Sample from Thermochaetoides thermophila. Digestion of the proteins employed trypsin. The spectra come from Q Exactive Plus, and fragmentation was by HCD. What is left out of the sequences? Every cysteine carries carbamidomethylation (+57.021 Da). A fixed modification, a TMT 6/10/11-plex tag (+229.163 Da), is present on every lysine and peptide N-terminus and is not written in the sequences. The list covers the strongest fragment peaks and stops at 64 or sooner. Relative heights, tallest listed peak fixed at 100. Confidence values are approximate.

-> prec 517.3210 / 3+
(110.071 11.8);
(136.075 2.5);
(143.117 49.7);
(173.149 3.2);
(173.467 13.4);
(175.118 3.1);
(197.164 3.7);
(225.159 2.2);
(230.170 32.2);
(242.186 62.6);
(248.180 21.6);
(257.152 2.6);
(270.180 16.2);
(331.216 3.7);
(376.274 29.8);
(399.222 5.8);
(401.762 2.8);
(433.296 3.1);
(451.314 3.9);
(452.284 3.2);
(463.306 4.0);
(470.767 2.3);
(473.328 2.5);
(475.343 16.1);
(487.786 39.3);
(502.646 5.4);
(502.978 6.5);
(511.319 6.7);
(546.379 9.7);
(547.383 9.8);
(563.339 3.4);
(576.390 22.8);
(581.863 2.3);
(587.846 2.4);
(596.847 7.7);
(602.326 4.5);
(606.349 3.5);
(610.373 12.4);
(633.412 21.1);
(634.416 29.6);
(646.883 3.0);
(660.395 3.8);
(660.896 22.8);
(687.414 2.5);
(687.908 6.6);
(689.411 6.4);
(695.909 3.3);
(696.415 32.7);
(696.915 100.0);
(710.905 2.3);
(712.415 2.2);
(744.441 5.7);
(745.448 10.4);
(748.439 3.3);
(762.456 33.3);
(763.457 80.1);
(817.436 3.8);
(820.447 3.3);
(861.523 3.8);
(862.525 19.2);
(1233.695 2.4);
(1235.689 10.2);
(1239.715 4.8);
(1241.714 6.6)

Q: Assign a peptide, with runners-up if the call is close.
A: TGGKGDISK - 0.99

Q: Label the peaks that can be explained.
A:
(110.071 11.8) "?";
(136.075 2.5) "?";
(143.117 49.7) "?";
(173.149 3.2) "?";
(173.467 13.4) "?";
(175.118 3.1) "?";
(197.164 3.7) "?";
(225.159 2.2) "?";
(230.170 32.2) "whole tag";
(242.186 62.6) "?";
(248.180 21.6) "?";
(257.152 2.6) "?";
(270.180 16.2) "?";
(331.216 3.7) "b1";
(376.274 29.8) "y1";
(399.222 5.8) "?";
(401.762 2.8) "b4++";
(433.296 3.1) "?";
(451.314 3.9) "?";
(452.284 3.2) "?";
(463.306 4.0) "y2";
(470.767 2.3) "?";
(473.328 2.5) "?";
(475.343 16.1) "?";
(487.786 39.3) "b6++";
(502.646 5.4) "?";
(502.978 6.5) "?";
(511.319 6.7) "precursor-H2O+++";
(546.379 9.7) "?";
(547.383 9.8) "?";
(563.339 3.4) "?";
(576.390 22.8) "y3";
(581.863 2.3) "y7++";
(587.846 2.4) "b8++";
(596.847 7.7) "?";
(602.326 4.5) "?";
(606.349 3.5) "?";
(610.373 12.4) "y8++";
(633.412 21.1) "?";
(634.416 29.6) "?";
(646.883 3.0) "?";
(660.395 3.8) "?";
(660.896 22.8) "?";
(687.414 2.5) "?";
(687.908 6.6) "?";
(689.411 6.4) "?";
(695.909 3.3) "?";
(696.415 32.7) "?";
(696.915 100.0) "?";
(710.905 2.3) "?";
(712.415 2.2) "?";
(744.441 5.7) "?";
(745.448 10.4) "?";
(748.439 3.3) "y5";
(762.456 33.3) "?";
(763.457 80.1) "?";
(817.436 3.8) "?";
(820.447 3.3) "?";
(861.523 3.8) "?";
(862.525 19.2) "?";
(1233.695 2.4) "?";
(1235.689 10.2) "?";
(1239.715 4.8) "?";
(1241.714 6.6) "?"

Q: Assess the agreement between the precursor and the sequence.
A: Theory gives m/z 517.3221; the error is then -2.1 ppm.